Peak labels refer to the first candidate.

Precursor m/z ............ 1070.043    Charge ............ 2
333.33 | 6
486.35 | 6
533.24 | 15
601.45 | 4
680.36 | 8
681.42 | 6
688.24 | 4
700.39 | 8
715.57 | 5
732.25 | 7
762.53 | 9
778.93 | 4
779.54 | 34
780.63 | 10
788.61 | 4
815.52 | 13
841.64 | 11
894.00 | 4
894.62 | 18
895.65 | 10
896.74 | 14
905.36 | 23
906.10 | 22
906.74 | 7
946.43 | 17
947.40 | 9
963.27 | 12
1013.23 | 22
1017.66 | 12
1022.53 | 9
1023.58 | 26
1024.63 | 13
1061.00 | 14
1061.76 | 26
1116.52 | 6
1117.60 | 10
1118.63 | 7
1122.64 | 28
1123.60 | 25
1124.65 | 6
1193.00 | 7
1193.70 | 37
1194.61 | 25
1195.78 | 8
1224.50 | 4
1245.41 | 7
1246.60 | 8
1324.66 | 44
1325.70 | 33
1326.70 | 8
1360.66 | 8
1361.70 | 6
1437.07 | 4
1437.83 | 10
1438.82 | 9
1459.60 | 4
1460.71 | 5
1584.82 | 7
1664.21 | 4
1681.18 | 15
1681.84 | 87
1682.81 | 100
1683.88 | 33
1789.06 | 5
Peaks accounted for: 333.33 (y3); 533.24 (y5); 680.36 (y6); 762.53 (y7-NH3); 779.54 (y7); 780.63 (y7 isotope); 815.52 (b7); 841.64 (y15^2); 894.62 (y8); 895.65 (y8 isotope); 896.74 (y16-H2O^2); 946.43 (b8); 947.40 (b8 isotope); 963.27 (y17^2); 1017.66 (b9); 1023.58 (y9); 1024.63 (y9 isotope); 1061.00 (precursor-H2O^2); 1116.52 (b10); 1122.64 (y10); 1123.60 (y10 isotope); 1193.70 (y11); 1194.61 (y11 isotope); 1324.66 (y12); 1325.70 (y12 isotope); 1360.66 (b12); 1361.70 (b12 isotope); 1437.83 (y13); 1438.82 (y13 isotope); 1459.60 (b13); 1460.71 (b13 isotope); 1584.82 (y14); 1681.84 (y15); 1682.81 (y15 isotope); 1789.06 (b16-H2O)
Proposed peptide: DVDKPFLMAVEDVFSITGR
Estimated probability: 99%
Modified residues: none
Elemental formula: C96H151N23O30S
Share of listed intensity explained: 71%
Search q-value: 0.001
Residues the ladder does not order: D1-V2, D3-K4, S15-I16, T17-R19

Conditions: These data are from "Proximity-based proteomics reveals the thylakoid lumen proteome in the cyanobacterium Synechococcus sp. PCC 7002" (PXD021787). Species listed for the study: Synechococcus sp. and Picosynechococcus sp. PCC 7002. APEX2 proximity labelling was used to map the thylakoid lumen proteome of the cyanobacterium Synechococcus sp. PCC 7002. Biotinylated proteins from cells expressing lumen-targeted PsbU-APEX2 were compared with those from cells expressing cytoplasmic GFP-APEX2 (two independent samples each) by label-free proteomics. Conditions of this sample: strain: PCC 7002; material: cells; medium: A+ medium, 37 °C, continuous light; treatment: biotin-phenol 2.5 mM 30 min then H2O2 10 mM 1 min (APEX2 labelling); extract: streptavidin enrichment of biotinylated proteins, on-bead trypsin digest. The digestion used trypsin. The spectra were recorded on Q Exactive HF-X. Fragment masses are of low resolution, good to about 0.5 m/z.